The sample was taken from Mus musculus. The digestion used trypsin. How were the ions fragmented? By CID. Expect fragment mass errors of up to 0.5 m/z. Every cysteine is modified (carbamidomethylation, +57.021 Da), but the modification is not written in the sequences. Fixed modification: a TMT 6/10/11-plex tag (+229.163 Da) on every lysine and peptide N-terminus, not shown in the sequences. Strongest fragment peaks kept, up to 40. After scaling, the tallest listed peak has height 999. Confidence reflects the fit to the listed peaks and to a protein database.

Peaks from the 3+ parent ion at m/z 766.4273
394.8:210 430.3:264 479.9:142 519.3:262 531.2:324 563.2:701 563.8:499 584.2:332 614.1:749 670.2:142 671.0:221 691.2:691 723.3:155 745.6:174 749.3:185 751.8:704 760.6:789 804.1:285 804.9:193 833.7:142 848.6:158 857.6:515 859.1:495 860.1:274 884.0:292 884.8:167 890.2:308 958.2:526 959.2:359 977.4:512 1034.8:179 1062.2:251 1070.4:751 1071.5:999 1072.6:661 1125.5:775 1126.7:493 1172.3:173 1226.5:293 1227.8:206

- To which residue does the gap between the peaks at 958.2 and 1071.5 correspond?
  The observed gap, 113.3, agrees with the residue mass of leucine or isoleucine (L/I), 113.1.

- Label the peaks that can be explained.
  394.8 b5++; 430.3 b6++; 531.2 b3+; 563.2 y8++; 584.2 y5+; 614.1 y9++; 691.2 b4+; 760.6 precursor-H2O+++; 804.1 y13++; 848.6 b12-H2O++; 857.6 b12++; 859.1 b6+; 860.1 b6+ isotope; 884.0 y14++; 958.2 b7+; 959.2 b7+ isotope; 977.4 y16++; 1062.2 b16++; 1071.5 b8+; 1072.6 b8+ isotope; 1125.5 y8+; 1126.7 y8+ isotope; 1172.3 b9+; 1226.5 y9+

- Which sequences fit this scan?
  {"DGECPAVITPSKPLAQR": 0.99}

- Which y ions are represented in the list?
  y5, y8, y9, y13, y14 and y16.

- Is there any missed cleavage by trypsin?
  There are none.

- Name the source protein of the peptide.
  Choline transporter-like protein 2 (Slc44a2, Q8BY89), residues 155 to 171.